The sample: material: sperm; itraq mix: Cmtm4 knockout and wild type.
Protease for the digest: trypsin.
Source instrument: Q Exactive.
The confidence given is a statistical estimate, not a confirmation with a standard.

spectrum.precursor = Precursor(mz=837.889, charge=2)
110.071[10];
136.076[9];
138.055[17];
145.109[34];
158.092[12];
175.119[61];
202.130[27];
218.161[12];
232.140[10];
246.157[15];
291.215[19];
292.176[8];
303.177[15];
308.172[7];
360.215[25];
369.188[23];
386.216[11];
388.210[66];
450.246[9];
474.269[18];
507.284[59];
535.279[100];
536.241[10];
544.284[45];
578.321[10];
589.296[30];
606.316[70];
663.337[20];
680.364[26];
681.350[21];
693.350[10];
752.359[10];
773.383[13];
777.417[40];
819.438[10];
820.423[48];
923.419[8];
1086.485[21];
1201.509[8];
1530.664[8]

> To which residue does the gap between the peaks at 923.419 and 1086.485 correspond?
The two peaks differ by 163.066; this matches tyrosine (Y), residue mass 163.063.

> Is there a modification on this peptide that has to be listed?
Yes - an iTRAQ 4-plex tag on the N-terminus.

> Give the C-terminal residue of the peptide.
R (arginine).

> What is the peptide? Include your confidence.
1. [iTRAQ4plex]-TLDDYYTDASPNR, almost certain, 99%

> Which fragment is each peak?
mz,ion
136.076,immonium Y
145.109,intact tag
158.092,y1-17
175.119,y1
218.161,a1
246.157,b1
369.188,y3-17
386.216,y3
474.269,b3
544.284,y5
589.296,b4
752.359,b5
923.419,y8
1086.485,y9
1201.509,y10

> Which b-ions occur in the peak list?
b1, b3, b4 and b5.

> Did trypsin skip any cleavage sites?
Zero missed sites.

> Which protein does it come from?
Phospholipase ABHD3 (Abhd3, Q91ZH7), residues 317 to 329.